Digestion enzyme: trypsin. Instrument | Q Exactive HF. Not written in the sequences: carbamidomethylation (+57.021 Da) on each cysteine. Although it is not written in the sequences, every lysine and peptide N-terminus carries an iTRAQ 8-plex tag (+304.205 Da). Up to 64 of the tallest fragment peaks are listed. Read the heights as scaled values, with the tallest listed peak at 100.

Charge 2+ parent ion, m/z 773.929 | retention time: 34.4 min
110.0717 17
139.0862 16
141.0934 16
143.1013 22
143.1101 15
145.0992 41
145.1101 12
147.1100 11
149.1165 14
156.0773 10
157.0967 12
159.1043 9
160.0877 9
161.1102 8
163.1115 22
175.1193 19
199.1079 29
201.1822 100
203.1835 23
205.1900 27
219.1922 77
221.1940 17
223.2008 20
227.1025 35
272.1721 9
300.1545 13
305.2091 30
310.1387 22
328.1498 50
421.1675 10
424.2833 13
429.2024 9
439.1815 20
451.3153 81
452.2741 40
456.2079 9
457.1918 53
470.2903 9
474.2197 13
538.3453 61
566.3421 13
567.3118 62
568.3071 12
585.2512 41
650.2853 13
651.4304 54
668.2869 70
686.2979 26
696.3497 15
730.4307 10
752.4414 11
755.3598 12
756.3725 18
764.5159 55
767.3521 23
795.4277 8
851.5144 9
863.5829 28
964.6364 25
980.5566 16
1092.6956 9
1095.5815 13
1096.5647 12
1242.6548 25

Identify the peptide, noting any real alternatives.
FN(+0.98)EVSVDK (confident, 99%)

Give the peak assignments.
a1 424.2833; y1 451.3153; b1 452.2741; y2 566.3421; b2 567.3118; b3 696.3497; y4 752.4414; b4 795.4277; y5 851.5144; y6 980.5566; y7 1095.5815; b7 1096.5647

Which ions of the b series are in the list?
b1, b2, b3, b4 and b7.

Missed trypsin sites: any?
No, none.

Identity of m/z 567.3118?
The annotation at m/z 567.3118 is b2, which stands for the first 2 residues (FN), charge 1+.

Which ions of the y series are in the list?
y1, y2, y4, y5, y6 and y7.